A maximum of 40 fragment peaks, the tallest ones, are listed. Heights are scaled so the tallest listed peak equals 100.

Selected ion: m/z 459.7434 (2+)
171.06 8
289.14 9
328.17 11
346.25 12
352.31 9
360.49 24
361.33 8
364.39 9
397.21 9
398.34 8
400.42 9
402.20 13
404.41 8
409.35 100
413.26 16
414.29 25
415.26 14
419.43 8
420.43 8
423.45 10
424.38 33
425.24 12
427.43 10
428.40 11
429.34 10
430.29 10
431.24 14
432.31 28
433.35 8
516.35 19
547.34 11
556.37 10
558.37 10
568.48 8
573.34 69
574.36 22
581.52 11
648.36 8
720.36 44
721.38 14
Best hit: TPFGNINR (99%)
Chemical formula: C40H63N13O12
Share of listed intensity explained: 47%
Observed mass: 917.472 Da
Residues whose order the peaks leave open: N7-R8
Assigned peaks:
| m/z | ion |
|---|---|
| 171.06 | a2 |
| 289.14 | y2 |
| 328.17 | b3-H2O |
| 346.25 | b3 |
| 402.20 | y3 |
| 409.35 | y7²⁺ |
| 516.35 | y4 |
| 573.34 | y5 |
| 574.36 | y5 isotope |
| 720.36 | y6 |
| 721.38 | y6 isotope |

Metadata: Sampled organism(s): Trypanosoma cruzi Dm28c. Affinity-purified proteins were run into 4–12% NuPAGE gel, silver-stained, excised and digested in-gel with trypsin; peptides were analysed by nano LC-MS/MS on C18 with an Orbitrap (data-dependent CID). Recorded for this sample: strain: Dm28c; genotype: wild type. Enzyme used for proteolysis: trypsin. Note that the instrument was LTQ Orbitrap XL ETD. Expect fragment mass errors of up to 0.5 m/z.